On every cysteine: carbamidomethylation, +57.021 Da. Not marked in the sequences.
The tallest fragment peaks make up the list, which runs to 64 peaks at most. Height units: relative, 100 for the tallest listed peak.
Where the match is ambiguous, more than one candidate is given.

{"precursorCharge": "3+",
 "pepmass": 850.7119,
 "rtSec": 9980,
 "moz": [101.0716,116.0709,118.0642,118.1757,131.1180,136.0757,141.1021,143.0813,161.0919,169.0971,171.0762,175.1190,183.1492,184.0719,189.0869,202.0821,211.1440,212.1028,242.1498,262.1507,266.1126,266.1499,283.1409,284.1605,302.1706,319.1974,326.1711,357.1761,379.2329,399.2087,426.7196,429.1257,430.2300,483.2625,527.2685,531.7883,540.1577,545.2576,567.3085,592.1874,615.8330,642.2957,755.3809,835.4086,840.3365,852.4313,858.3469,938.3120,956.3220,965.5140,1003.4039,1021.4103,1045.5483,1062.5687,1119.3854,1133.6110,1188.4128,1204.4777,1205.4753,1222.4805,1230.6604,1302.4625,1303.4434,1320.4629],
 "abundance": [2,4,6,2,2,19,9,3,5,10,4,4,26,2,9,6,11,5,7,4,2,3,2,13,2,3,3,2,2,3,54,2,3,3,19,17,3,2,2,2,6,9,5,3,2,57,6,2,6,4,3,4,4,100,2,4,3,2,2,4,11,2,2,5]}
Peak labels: 175.1190 [y1], 262.1507 [y2], 399.2087 [y3], 527.2685 [y4], 642.2957 [y5], 755.3809 [y6], 852.4313 [y7], 426.7196 [y7++], 965.5140 [y8], 483.2625 [y8++], 1062.5687 [y9], 531.7883 [y9++], 1133.6110 [y10], 567.3085 [y10++], 1230.6604 [y11], 615.8330 [y11++], 189.0869 [b2], 302.1706 [b3], 430.2300 [b4], 545.2576 [b5], 956.3220 [b8], 1119.3854 [b9], 1320.4629 [b11], 835.4086 [y7-NH3], 1045.5483 [y9-NH3], 171.0762 [b2-H2O], 284.1605 [b3-H2O], 858.3469 [b8-H3PO4], 938.3120 [b8-H2O], 1021.4103 [b9-H3PO4], 1188.4128 [b10-H2O], 1222.4805 [b11-H3PO4], 1302.4625 [b11-H2O], 1303.4434 [b11-NH3], 161.0919 [a2], 141.1021 [int PA-CO], 169.0971 [int PA], 183.1492 [int PL-CO], 184.0719 [int SN-H2O], 202.0821 [int SN], 211.1440 [int PL], 212.1028 [int NP], 242.1498 [int LQ], 266.1499 [int PAP], 283.1409 [int NPA], 326.1711 [int PLD], 357.1761 [int LQD], 379.2329 [int PAPL], 101.0716 [imm Q], 136.0757 [imm Y]
Putative peptide: STLQDS[Phospho]DEYSNPAPLPLDQHSR
Conf.: 0.99
Mods: phosphorylation on S6; Molecular formula: C104H161N30O43P; Bond coverage: 17 of 21; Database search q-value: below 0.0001; From protein: Leupaxin (LPXN, O60711); Position in protein: 14-35; Neutral mass: 2549.114 Da; Stretches of unproven order: S1-T2, S6-E8, S10-N11

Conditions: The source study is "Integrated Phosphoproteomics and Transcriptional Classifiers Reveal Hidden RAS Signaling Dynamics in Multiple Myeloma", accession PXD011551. Material from Homo sapiens was analysed. Conditions of this sample: health: multiple myeloma; strain: MM.1S; extract: phosphopeptide enrichment (Fe3+-IMAC). For digestion, trypsin was used. Fragmentation: HCD; instrument: Q Exactive Plus.